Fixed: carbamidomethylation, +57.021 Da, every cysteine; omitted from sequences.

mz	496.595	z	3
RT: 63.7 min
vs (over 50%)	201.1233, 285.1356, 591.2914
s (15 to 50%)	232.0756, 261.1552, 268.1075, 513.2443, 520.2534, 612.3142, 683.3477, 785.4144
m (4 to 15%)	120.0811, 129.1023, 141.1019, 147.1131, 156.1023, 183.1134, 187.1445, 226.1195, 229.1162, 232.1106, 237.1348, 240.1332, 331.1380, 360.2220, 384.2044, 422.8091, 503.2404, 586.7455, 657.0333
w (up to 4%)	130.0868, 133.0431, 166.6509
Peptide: DIFHVATLACVNK (confidence 99%)
Mods: only the fixed ones
Calculated monoisotopic mass: 1486.7602 Da
Intensity explained: 76%
Bond coverage: 9 of 12
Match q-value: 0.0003
Protein: Rho-related GTP-binding protein RhoE (RND3, P61587)
Location: 188-200
Species: Homo sapiens
Observed mass: 1486.763 Da
Assigned peaks: y1 147.1131, y2 261.1552, y3 360.2220, y4 520.2534, y5 591.2914, b2 229.1162, b4 513.2443, b5 612.3142, b6 683.3477, y1-H2O 129.1023, y1-NH3 130.0868, a2 201.1233, internal-AC 232.0756, internal-HV 237.1348, internal-FH 285.1356, internal-FHV 384.2044, Imm-F 120.0811, Imm-C(cam) 133.0431

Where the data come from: The study covers Homo sapiens and Mus musculus. Proteolytic enzyme: trypsin. The instrument used was Q Exactive.